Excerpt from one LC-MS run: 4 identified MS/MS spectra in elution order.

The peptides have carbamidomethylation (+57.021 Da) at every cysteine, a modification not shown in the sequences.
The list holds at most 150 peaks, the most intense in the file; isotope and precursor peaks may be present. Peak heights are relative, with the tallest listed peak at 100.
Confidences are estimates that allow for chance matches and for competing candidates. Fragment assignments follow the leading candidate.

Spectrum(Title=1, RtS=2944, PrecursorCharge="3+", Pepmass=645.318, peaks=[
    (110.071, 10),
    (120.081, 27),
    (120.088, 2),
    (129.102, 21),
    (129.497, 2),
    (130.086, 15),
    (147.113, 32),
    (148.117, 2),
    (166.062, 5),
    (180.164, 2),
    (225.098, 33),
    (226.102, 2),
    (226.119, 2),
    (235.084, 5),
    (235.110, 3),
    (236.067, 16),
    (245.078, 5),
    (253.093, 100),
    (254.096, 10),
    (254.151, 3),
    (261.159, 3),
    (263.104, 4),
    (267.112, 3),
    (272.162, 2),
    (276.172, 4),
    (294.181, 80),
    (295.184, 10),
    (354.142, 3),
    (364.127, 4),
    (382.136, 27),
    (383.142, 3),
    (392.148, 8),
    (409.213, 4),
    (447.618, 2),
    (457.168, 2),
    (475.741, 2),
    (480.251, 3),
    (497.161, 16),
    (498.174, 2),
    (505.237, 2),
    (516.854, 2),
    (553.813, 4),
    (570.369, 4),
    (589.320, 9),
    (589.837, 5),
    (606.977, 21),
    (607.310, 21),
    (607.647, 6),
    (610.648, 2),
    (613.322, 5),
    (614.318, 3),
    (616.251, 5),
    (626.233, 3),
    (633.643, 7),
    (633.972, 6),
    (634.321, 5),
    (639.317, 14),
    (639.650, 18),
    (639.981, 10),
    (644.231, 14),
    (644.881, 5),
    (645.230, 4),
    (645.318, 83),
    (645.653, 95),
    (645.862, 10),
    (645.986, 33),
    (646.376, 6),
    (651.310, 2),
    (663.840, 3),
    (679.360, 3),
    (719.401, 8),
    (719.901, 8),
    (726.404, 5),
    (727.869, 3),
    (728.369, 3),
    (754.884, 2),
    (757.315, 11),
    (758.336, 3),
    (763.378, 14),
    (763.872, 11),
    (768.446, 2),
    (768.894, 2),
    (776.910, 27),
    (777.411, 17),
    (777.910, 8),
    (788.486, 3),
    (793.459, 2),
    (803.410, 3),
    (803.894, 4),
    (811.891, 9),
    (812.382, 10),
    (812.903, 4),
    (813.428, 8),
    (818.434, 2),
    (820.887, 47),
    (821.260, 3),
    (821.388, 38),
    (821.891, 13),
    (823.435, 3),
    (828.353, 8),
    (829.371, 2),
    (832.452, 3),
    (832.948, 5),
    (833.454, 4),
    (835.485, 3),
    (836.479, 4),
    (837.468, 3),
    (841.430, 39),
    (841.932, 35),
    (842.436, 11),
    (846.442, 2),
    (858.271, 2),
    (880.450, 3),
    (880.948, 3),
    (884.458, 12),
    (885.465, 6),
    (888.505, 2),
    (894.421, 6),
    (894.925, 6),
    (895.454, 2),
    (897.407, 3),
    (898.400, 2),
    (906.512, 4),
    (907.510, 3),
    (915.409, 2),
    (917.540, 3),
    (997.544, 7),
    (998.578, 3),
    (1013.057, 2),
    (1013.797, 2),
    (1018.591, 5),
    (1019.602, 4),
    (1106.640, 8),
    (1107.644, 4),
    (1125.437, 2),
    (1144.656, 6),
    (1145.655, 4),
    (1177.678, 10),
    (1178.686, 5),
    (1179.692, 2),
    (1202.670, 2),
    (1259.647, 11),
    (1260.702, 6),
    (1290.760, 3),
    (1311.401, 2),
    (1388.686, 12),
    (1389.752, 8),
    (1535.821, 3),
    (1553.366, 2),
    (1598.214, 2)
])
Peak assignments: y1 +K at 147.113, y2 +F at 294.181, y11++ at 589.320, y13++ +FL at 719.401, y14++ +D at 776.910, y15++ +E at 841.430, y16+++ +H at 606.977, b2 +DH at 253.093, b3 +E at 382.136, b4 +D at 497.161, b6 +FL at 757.315, b7 +A at 828.353, b14++ at 763.378, b15++ +D at 820.887, b16++ +F at 894.421, y1-H2O at 129.102, y1-NH3 at 130.086, y2-H2O at 276.172, b2-H2O at 235.084, b3-H2O at 364.127, a2 at 225.098, a3 at 354.142, parent-H2O+++ at 639.317, parent+++ at 645.318, internal DF-CO at 235.110, internal ED at 245.078, internal LAS-H2O at 254.151, internal FL at 261.159, internal DF at 263.104, internal LAS at 272.162, internal EDF at 392.148, imm. H at 110.071, imm. F at 120.081, y1 isotope at 148.117, a2 isotope at 226.102, b2 isotope at 254.096, y2 isotope at 295.184, b3 isotope at 383.142, y16+++ isotope at 607.310, y16+++ 2nd isotope at 607.647, parent-H2O+++ isotope at 639.650, parent-H2O+++ 2nd isotope at 639.981, parent+++ isotope at 645.653, parent+++ 2nd isotope at 645.986, y13++ isotope at 719.901, b14++ isotope at 763.872, y14++ isotope at 777.411, y14++ 2nd isotope at 777.910, b15++ isotope at 821.388, b15++ 2nd isotope at 821.891, y15++ isotope at 841.932, y15++ 2nd isotope at 842.436, b16++ isotope at 894.925
Peptide candidates:
- DHEDFLASLARAQADFK: very high
PTMs: none; Elemental formula: C85H128N24O28; Monoisotopic mass: 1932.9330 Da; Bonds covered: 9 of 16; Protein: Spectrin alpha chain, erythrocytic 1 (SPTA1, P02549); Species: Homo sapiens; Order taken from the database: F5-L6, S8-A14

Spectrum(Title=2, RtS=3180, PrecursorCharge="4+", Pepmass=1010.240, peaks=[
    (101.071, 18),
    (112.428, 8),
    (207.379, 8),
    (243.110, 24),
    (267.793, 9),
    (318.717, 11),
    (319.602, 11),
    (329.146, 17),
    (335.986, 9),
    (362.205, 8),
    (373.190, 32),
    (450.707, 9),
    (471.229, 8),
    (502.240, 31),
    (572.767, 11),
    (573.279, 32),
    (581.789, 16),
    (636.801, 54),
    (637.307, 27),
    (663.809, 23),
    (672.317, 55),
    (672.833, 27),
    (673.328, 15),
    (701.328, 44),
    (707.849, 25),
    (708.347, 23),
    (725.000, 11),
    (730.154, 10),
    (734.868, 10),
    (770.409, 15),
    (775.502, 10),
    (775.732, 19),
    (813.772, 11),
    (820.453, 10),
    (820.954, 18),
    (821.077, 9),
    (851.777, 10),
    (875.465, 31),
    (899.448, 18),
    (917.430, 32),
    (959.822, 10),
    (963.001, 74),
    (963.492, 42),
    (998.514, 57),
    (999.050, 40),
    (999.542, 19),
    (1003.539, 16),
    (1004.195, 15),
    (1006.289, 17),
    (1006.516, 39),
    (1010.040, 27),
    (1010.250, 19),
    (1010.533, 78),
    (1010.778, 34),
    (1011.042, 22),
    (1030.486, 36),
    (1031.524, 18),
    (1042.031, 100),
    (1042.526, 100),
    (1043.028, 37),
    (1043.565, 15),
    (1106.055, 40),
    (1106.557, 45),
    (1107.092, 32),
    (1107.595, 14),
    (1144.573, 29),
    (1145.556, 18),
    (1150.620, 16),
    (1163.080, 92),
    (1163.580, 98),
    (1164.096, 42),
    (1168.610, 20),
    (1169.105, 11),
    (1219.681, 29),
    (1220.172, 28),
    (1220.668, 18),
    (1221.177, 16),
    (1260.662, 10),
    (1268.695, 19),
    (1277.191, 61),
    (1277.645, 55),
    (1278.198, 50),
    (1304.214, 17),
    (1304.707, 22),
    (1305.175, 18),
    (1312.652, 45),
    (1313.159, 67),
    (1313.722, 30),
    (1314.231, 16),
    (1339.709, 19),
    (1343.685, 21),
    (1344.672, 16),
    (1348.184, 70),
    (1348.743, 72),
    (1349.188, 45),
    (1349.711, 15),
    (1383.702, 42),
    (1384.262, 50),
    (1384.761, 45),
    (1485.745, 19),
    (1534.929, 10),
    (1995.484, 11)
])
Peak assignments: y4 at 362.205, y20++ at 963.001, y21++ +A at 998.514, y22++ +S at 1042.031, y23++ +Q at 1106.055, y24++ +N at 1163.080, y24+++ at 775.732, y26+++ +DL at 851.777, y27++ +A at 1312.652, y28++ +A at 1348.184, y29++ +A at 1383.702, b3 +PFQ at 373.190, b4 +E at 502.240, b5 +A at 573.279, b6 +Q at 701.328, b9 +SEL at 1030.486, parent++++ at 1010.250, internal QEA at 329.146, imm. Q at 101.071, y22++ isotope at 1042.526, y22++ 2nd isotope at 1043.028, y23++ isotope at 1106.557, y24++ isotope at 1163.580, y27++ isotope at 1313.159
Peptide candidates:
- PFQEAQSELNQAAADLNQSAGEVVHATRGQSGELAAASGK: high
PTMs: none; Elemental formula: C168H269N53O63; Monoisotopic mass: 4036.9475 Da; Bonds covered: 15 of 39; Protein: Talin-2 (TLN2, Q9Y4G6); Species: Homo sapiens; Order taken from the database: P1-Q3, S7-L9, N10-Q11, D15-L16, G21-A36, A37-K40

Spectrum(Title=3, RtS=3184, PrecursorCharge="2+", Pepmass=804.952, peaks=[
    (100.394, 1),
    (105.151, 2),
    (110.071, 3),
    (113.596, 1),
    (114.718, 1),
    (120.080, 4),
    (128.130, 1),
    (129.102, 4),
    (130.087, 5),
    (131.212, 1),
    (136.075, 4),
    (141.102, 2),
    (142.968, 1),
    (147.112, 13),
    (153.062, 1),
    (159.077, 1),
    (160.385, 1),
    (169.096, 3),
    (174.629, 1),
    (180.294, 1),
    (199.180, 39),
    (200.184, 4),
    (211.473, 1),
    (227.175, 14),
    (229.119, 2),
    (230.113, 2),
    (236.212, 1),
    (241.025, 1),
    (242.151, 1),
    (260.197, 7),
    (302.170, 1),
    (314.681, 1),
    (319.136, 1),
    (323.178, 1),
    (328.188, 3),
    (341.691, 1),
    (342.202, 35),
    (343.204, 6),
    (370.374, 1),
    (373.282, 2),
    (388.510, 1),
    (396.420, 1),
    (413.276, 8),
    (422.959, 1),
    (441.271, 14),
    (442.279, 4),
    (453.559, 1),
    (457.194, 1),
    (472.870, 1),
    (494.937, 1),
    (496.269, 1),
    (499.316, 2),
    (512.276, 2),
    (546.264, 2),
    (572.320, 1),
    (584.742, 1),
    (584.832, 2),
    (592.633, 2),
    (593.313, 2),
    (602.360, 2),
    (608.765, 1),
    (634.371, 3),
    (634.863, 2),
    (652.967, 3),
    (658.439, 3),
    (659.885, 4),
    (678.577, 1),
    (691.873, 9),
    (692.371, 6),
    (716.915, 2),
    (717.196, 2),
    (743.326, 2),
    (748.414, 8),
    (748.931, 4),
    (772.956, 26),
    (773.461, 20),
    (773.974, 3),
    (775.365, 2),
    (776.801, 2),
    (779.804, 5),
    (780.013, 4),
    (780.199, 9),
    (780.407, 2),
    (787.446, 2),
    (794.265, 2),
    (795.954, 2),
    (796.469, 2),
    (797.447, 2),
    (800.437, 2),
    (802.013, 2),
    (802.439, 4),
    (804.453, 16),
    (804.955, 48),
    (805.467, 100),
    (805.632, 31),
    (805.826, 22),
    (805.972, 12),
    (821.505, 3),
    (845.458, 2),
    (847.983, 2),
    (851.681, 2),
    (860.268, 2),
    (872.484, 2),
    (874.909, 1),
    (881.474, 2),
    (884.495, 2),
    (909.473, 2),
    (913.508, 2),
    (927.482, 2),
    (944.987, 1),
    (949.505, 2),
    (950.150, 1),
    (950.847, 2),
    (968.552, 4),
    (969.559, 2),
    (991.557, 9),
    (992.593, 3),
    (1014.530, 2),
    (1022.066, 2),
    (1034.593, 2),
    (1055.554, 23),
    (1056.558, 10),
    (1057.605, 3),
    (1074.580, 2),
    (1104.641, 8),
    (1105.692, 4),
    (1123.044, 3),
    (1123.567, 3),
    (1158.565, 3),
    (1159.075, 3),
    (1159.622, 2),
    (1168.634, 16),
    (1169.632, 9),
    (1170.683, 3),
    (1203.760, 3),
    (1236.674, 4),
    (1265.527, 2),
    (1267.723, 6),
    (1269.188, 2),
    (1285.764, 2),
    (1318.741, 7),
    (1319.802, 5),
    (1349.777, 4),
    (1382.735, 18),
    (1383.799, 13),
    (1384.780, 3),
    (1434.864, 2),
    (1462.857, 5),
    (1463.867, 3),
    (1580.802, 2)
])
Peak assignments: y1 +K at 147.112, y2 +L at 260.197, y3 +L at 373.282, y8 at 1055.554, y9 +I at 1168.634, y11 +DV at 1382.735, y11++ at 691.873, y12++ +I at 748.414, b2 +LI at 227.175, b3 +D at 342.202, b4 +V at 441.271, y1-H2O at 129.102, y1-NH3 at 130.087, y8-CH4SO at 991.557, y9-CH4SO at 1104.641, y11-CH4SO at 1318.741, a2 at 199.180, a4 at 413.276, parent-CH4SO++ at 772.956, parent-H2O++ at 795.954, parent++ at 804.955, internal ID at 229.119, internal IDV at 328.188, imm. Y at 136.075, a2 isotope at 200.184, b3 isotope at 343.204, b4 isotope at 442.279, y11++ isotope at 692.371, parent-CH4SO++ isotope at 773.461, y8 isotope at 1056.558, y9 isotope at 1169.632
Peptide candidates:
- LIDVISM[Oxidation]YRELLK: very high
PTMs: oxidation on M7; Elemental formula: C73H125N17O21S; Monoisotopic mass: 1607.8957 Da; Bonds covered: 8 of 12; Protein: Apolipoprotein B-100 (APOB, P04114); Species: Homo sapiens; Order taken from the database: S6-E10

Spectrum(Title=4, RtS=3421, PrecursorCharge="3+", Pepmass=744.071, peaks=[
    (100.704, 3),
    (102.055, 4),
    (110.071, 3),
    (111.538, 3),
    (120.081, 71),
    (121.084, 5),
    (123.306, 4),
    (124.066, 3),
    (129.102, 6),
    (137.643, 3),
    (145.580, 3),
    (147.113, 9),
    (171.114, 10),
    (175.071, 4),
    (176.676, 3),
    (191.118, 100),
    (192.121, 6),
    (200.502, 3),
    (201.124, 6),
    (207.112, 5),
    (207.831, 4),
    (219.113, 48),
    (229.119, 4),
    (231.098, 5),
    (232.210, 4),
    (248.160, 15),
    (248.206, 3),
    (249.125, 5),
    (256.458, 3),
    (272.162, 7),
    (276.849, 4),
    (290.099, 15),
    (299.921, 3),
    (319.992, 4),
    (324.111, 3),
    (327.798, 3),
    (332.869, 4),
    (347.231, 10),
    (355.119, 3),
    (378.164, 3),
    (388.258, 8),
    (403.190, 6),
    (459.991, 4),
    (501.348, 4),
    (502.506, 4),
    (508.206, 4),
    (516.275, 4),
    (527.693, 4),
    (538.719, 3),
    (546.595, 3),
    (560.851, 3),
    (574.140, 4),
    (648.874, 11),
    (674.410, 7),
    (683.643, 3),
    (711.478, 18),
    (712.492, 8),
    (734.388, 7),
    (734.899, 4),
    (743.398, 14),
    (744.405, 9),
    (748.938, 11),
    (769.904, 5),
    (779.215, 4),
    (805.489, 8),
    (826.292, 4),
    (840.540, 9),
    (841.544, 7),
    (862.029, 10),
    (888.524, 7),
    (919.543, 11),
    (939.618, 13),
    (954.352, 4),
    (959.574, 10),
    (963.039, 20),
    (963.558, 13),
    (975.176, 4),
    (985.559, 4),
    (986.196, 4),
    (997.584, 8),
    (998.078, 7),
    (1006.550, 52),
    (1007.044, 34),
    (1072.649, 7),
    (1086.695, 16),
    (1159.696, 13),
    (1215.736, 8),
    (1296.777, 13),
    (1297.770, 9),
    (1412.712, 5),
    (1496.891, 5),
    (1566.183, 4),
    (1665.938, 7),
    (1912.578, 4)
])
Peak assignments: y1 +K at 147.113, y2 +T at 248.160, y3 +V at 347.231, y6 +EVV at 674.410, y18++ at 963.039, y19++ +S at 1006.550, b2 +AF at 219.113, b5 +SSD at 508.206, y1-H2O at 129.102, b15-H2O++ at 769.904, a2 at 191.118, internal SS at 175.071, internal IS at 201.124, internal DL at 229.119, internal SLA at 272.162, internal SSD at 290.099, imm. E at 102.055, imm. H at 110.071, imm. F at 120.081, imm. F isotope at 121.084, a2 isotope at 192.121, y19++ isotope at 1007.044
Peptide candidates:
- AFSSDLISIHSLADVEVVVTK: high
PTMs: none; Elemental formula: C100H164N24O33; Monoisotopic mass: 2229.1893 Da; Bonds covered: 7 of 20; Protein: Lymphocyte antigen 75 (LY75, O60449); Species: Homo sapiens; Order taken from the database: A1-F2, S4-D5, L6-V15, E16-V18

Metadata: The sample material stems from Homo sapiens. Protease for the digest: trypsin. Ions fragmented via HCD.